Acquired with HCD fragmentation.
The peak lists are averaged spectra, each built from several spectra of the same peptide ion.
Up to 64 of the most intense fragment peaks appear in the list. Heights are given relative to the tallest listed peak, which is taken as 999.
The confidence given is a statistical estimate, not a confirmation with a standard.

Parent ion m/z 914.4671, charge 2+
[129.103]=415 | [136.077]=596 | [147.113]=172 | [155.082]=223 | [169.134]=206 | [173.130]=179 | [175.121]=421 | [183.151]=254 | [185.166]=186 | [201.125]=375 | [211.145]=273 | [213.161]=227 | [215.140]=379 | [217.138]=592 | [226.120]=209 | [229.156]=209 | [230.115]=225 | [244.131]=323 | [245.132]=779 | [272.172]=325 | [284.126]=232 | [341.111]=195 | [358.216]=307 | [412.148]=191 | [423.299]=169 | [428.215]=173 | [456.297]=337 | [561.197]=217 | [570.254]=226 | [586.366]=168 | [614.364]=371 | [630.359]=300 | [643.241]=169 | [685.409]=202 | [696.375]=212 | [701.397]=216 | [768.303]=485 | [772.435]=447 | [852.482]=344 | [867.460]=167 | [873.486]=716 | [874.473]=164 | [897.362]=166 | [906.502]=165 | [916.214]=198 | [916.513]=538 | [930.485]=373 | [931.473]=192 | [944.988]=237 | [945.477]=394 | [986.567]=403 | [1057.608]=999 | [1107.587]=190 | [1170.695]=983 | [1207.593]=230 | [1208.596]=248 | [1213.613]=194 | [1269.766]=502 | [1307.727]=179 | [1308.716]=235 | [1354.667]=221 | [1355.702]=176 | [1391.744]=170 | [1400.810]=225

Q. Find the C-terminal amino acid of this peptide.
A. That is arginine (R).

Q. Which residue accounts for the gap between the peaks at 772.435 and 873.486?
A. Spacing 101.051 -> threonine (T), residue mass 101.048.

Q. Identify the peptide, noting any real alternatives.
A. E(pyro)NDAM(ox)VIALTSAGTPLAR (99%)

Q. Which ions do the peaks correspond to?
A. y1 at 175.121, y4 at 456.297, y6 at 614.364, y7 at 685.409, y8 at 772.435, y9 at 873.486, y10 at 986.567, y11 at 1057.608, y12 at 1170.695, y13 at 1269.766, b3 at 341.111, b4 at 412.148, b13-CH4SO at 1207.593, int. AGT at 230.115, b13-CH4SO M+1 at 1208.596

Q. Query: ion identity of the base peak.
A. m/z 1057.608, ion y11, the last 11 residues (ALTSAGTPLAR), charge 1+.

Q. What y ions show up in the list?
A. y1, y4, y6, y7, y8, y9, y10, y11, y12 and y13.